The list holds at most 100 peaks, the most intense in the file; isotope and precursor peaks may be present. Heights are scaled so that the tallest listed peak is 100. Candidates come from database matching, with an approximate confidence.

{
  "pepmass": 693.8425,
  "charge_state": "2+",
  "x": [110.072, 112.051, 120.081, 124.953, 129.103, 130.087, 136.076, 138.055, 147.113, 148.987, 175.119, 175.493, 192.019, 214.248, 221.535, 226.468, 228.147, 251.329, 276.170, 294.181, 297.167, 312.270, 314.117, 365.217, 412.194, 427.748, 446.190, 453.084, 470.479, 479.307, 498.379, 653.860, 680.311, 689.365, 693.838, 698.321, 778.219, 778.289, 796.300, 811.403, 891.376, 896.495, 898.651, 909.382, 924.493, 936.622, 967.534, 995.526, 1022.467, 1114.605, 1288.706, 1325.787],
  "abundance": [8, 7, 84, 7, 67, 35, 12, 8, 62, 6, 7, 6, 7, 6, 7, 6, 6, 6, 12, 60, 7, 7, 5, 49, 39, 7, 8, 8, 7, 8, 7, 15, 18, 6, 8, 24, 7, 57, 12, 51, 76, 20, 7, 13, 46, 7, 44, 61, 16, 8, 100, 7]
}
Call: RAS(+79.97)DGAASILAFK (0.99)
PTMs: phosphorylation on S3
Chemical formula: C57H96N17O21P
Intensity explained: 68%
Cleavages seen: 6 of 12
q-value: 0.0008
Source protein: non-specific serine/threonine protein kinase (A0A913XQ92)
Protein's organism: Exaiptasia diaphana
Residues whose order the peaks leave open: R1-A2, S3-S8
Peak labels: 147.11 = y1+ | 294.18 = y2+ | 365.22 = y3+ | 228.15 = b2+ | 796.30 = b8+ | 909.38 = b9+ | 1022.47 = b10+ | 129.10 = y1-H2O+ | 130.09 = y1-NH3+ | 276.17 = y2-H2O+ | 297.17 = b3-H3PO4+ | 412.19 = b4-H3PO4+ | 698.32 = b8-H3PO4+ | 778.29 = b8-H2O+ | 811.40 = b9-H3PO4+ | 891.38 = b9-H2O+ | 446.19 = b9-H2O++ | 924.49 = b10-H3PO4+ | 995.53 = b11-H3PO4+ | 693.84 = parent++ | 120.08 = immonium F

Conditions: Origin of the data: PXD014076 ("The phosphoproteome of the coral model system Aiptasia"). organism=Exaiptasia diaphana. The sample: material: whole anemones; extract: TiO2 phosphopeptide enrichment after high pH fractionation. Proteolytic enzyme: trypsin. Fragments with a clear isotope pattern were recalculated as singly charged ions.